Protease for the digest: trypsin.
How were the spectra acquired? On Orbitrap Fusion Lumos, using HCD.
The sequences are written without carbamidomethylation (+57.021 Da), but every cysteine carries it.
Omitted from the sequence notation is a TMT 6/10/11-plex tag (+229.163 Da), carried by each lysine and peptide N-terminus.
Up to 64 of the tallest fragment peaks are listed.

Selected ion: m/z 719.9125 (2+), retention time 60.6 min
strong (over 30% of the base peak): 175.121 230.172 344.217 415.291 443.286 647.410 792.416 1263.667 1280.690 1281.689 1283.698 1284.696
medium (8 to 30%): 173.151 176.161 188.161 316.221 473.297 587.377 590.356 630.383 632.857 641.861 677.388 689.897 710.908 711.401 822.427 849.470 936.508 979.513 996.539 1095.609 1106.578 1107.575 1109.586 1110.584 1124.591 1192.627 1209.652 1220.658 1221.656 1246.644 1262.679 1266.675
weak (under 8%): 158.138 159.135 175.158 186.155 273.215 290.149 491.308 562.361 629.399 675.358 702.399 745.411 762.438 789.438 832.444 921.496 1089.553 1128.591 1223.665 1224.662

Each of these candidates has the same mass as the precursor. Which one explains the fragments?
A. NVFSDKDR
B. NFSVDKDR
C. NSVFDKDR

A (NVFSDKDR).

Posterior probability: 99%
Ion assignments:
230.172,intact tag
344.217,b1
175.121,y1
647.410,y3
792.416,b5
443.286,b2
415.291,a2
711.401,p-NH3²⁺
632.857,b7²⁺
316.221,a1
590.356,b3
996.539,y6
630.383,y3-NH3
473.297,internal-DK
710.908,p-H2O²⁺
1095.609,y7
849.470,y5
979.513,y6-NH3
677.388,b4
745.411,y4-NH3
675.358,internal-SDKD
629.399,y3-H2O
562.361,a3
832.444,y5-NH3
762.438,y4
290.149,y2